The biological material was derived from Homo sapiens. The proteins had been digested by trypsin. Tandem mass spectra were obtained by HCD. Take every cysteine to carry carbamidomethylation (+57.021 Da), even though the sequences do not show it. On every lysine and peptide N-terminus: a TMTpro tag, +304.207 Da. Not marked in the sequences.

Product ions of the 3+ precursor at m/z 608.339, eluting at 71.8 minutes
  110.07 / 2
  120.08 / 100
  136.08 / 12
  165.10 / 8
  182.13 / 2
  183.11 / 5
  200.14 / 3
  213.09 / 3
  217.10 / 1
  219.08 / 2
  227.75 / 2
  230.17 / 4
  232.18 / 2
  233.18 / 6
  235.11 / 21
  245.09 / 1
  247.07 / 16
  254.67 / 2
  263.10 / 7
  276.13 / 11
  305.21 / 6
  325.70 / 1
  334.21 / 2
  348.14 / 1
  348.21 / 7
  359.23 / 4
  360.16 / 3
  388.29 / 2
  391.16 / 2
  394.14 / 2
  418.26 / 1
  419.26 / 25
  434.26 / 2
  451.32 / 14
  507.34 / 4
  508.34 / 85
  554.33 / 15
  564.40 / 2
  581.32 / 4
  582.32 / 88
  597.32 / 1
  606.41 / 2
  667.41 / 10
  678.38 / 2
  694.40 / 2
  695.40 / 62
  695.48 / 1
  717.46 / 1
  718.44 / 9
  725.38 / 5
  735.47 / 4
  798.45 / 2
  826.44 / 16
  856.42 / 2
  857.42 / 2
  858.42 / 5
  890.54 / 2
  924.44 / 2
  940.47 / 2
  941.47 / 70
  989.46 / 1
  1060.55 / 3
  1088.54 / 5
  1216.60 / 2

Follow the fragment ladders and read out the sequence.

In neutral form, the 3+ precursor at m/z 608.339 has a mass of 1821.995 Da.

y ladder, starting at 19.018 for water plus a proton, read from the C-terminus:
y1 451.32: +432.30 = K(+304.21)
y2 508.34: +57.02 = G
y4 735.47: +227.13 = a gap consistent with A + R, or L/I + N, or Q + V
Subtracting the last y ion from MH+: 1087.53 = an unassigned stretch

Stepping through the b ions from the N-terminus, beginning from a proton (1.007):
b1 419.26: +418.25 = N with the terminal +304.21
b2 582.32: +163.06 = Y
b3 695.40: +113.08 = L/I
b4 826.44: +131.04 = M
b5 941.47: +115.03 = D
b6 1088.54: +147.07 = F
b7 1216.60: +128.06 = Q
Final b -> MH+ less water: 588.39 = a gap consistent with K(+304.21) + R

Joining the ladders at b 1216.60 and y 508.34: 99.07 = V

The peptide in the match is NYIMDFQVGK, at 1821.994 Da by calculation. The steps do not tell L from I, so the letters chosen there are not shown by the ladders.

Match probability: 99%
Assigned peaks: 120.08 is imm F; 136.08 is imm Y; 219.08 is internal MD-CO; 235.11 is internal DF-CO; 247.07 is internal MD; 254.67 is y2++; 263.10 is internal DF; 276.13 is internal FQ; 305.21 is tag ion; 360.16 is internal IMD; 391.16 is internal DFQ; 394.14 is internal MDF; 419.26 is b1; 451.32 is y1; 508.34 is y2; 554.33 is a2; 582.32 is b2; 667.41 is a3; 678.38 is b3-NH3; 695.40 is b3; 717.46 is y4-H2O; 718.44 is y4-NH3; 735.47 is y4; 798.45 is a4; 826.44 is b4; 924.44 is b5-NH3; 941.47 is b5; 1060.55 is a6; 1088.54 is b6; 1216.60 is b7